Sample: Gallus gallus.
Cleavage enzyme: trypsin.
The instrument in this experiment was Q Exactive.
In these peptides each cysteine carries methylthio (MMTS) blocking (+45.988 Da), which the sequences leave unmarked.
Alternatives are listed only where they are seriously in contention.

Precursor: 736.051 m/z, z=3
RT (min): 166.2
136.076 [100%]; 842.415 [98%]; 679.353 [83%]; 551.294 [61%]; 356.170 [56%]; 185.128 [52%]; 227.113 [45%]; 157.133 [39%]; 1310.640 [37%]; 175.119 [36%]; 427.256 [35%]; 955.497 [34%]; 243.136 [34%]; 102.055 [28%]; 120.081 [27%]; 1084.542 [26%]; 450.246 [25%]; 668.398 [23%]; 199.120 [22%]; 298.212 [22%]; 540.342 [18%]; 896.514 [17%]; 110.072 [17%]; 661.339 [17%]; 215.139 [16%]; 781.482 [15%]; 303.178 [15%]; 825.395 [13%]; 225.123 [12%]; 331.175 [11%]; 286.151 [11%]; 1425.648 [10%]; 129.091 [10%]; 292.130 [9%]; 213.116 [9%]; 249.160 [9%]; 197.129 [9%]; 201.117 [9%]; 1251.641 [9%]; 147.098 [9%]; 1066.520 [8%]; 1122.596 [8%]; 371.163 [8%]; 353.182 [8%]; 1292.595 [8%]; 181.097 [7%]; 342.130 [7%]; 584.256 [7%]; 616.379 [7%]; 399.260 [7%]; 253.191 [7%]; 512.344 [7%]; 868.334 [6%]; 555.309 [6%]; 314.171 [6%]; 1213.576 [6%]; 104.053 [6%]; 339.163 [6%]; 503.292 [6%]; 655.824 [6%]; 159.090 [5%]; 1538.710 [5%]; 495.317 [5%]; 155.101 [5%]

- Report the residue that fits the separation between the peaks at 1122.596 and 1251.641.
  Gap: 129.045 | Match: glutamate (E) | Residue mass: 129.043

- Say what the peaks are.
  imm. E 102.06 | imm. F 120.08 | imm. Y 136.08 | a2 157.13 | y1 175.12 | b2 185.13 | int LE-CO 215.14 | int LE-H2O 225.12 | int LE 243.14 | y2-NH3 286.15 | int YQ 292.13 | b3 298.21 | y2 303.18 | y5-H2O++ 331.18 | int DPE 342.13 | a4 399.26 | b4 427.26 | y3 450.25 | a5 512.34 | b5 540.34 | y4 551.29 | y10++ 655.82 | y5-H2O 661.34 | b6 668.40 | y5 679.35 | b7 781.48 | y6-NH3 825.40 | y6 842.42 | b8 896.51 | y7 955.50 | y8-H2O 1066.52 | y8 1084.54 | b10 1122.60 | y9 1213.58 | b11 1251.64 | y10 1310.64 | y11 1425.65

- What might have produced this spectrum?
  ALLELQLDPEELYQTFQR 0.99